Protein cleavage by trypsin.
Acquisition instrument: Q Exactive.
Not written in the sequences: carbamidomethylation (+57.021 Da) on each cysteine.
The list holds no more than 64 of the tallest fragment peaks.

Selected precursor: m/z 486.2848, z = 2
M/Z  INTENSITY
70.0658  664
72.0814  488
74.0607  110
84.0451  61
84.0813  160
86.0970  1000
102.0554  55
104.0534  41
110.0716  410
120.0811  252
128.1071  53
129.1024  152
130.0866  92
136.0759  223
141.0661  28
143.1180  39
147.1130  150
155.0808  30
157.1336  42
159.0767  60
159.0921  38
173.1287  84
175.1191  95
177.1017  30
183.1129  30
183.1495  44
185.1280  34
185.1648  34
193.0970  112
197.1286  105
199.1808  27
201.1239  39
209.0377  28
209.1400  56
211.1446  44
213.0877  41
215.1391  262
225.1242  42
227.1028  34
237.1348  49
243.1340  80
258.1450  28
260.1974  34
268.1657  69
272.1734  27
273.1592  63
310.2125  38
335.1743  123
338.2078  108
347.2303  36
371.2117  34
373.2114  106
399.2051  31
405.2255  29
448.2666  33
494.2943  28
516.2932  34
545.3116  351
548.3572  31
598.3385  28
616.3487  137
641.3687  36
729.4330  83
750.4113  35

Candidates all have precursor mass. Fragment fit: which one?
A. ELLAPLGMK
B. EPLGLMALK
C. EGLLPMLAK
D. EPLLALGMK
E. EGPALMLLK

Best fit: A

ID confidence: 99%
Identified fragments: 70.0658 = imm. P; 84.0451 = imm. E-H2O; 84.0813 = imm. K-NH3; 86.0970 = imm. L/I; 102.0554 = a1; 104.0534 = imm. M; 129.1024 = y1-H2O; 130.0866 = y1-NH3; 147.1130 = y1; 157.1336 = LA-CO internal; 183.1495 = PL-CO internal; 185.1280 = LA internal; 211.1446 = PL internal; 215.1391 = a2; 225.1242 = b2-H2O; 243.1340 = b2; 268.1657 = PLG internal; 273.1592 = y5 2+; 335.1743 = y3; 338.2078 = b3-H2O; 399.2051 = PLGM internal; 545.3116 = y5; 616.3487 = y6; 729.4330 = y7